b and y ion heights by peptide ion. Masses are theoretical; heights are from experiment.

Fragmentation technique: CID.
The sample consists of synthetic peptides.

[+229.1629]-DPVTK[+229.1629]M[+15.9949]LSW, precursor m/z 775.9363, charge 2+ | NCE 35
292.129 2% "y2"
345.197 100% "b1"
442.250 4% "b2"
500.316 18% "b5++"
541.318 18% "b3"
552.249 4% "y4"
555.315 1% "y7++"
573.833 19% "b6++"
603.841 9% "y8++"
630.375 28% "b7++"
642.366 54% "b4"
673.891 52% "b8++"
909.507 5% "y5"
999.624 3% "b5"
1010.554 11% "y6"
1109.623 1% "y7"
1206.675 78% "y8"

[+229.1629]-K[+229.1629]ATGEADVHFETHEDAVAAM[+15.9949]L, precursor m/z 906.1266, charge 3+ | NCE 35
279.137 3% "y2"
350.174 3% "y3"
421.212 6% "y4"
473.292 2% "b5++"
508.811 1% "b6++"
520.280 3% "y5"
566.324 16% "b7++"
587.428 5% "b1"
591.317 1% "y6"
601.772 1% "y11++"
615.858 7% "b8++"
684.388 9% "b9++"
706.344 2% "y7"
743.835 3% "y13++"
757.922 10% "b10++"
793.369 7% "y14++"
816.534 3% "b4"
822.443 15% "b11++"
835.387 5% "y8"
850.883 6% "y15++"
872.967 6% "b12++"
886.401 5% "y16++"
941.497 7% "b13++"
945.577 2% "b5"
950.923 1% "y17++"
972.445 2% "y9"
1006.018 8% "b14++"
1063.531 31% "b15++"
1073.493 2% "y10"
1099.050 31% "b16++"
1131.641 13% "b7"
1148.584 100% "b17++"
1184.103 59% "b18++"
1202.536 2% "y11"
1219.621 55% "b19++"
1230.709 5% "b8"
1349.604 2% "y12"
1367.768 1% "b9"
1486.663 1% "y13"
1585.732 1% "y14"

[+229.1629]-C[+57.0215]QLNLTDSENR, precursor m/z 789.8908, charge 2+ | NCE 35
289.162 18% "y2"
390.201 9% "b1"
418.204 1% "y3"
505.237 87% "y4"
518.259 15% "b2"
620.263 5% "y5"
631.344 13% "b3"
721.311 9% "y6"
745.386 23% "b4"
834.395 7% "y7"
858.471 19% "b5"
948.438 13% "y8"
959.518 13% "b6"
1061.522 10% "y9"
1074.545 100% "b7"
1161.577 3% "b8"
1189.581 8% "y10"
1290.620 18% "b9"
1404.663 8% "b10"

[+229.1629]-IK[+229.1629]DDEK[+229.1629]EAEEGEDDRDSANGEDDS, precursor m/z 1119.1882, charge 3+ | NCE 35
408.273 3% "b3++"
465.787 6% "b4++"
700.512 3% "b2"
708.937 6% "b6++"
773.458 27% "b7++"
794.280 5% "y8"
808.977 8% "b8++"
815.539 33% "b3"
873.498 29% "b9++"
930.566 49% "b4"
938.019 43% "b10++"
966.530 3% "b11++"
970.349 3% "y18++"
1031.051 14% "b12++"
1059.609 8% "b5"
1065.408 30% "y10"
1088.565 100% "b13++"
1146.078 52% "b14++"
1148.978 6% "y19++"
1180.435 43% "y11"
1213.499 25% "y20++"
1224.129 3% "b15++"
1271.013 22% "y21++"
1281.642 41% "b16++"
1295.462 5% "y12"
1328.526 2% "y22++"
1360.677 2% "b18++"
1481.526 13% "y14"
1507.155 2% "y23++"
1610.568 3% "y15"
1810.648 3% "y17"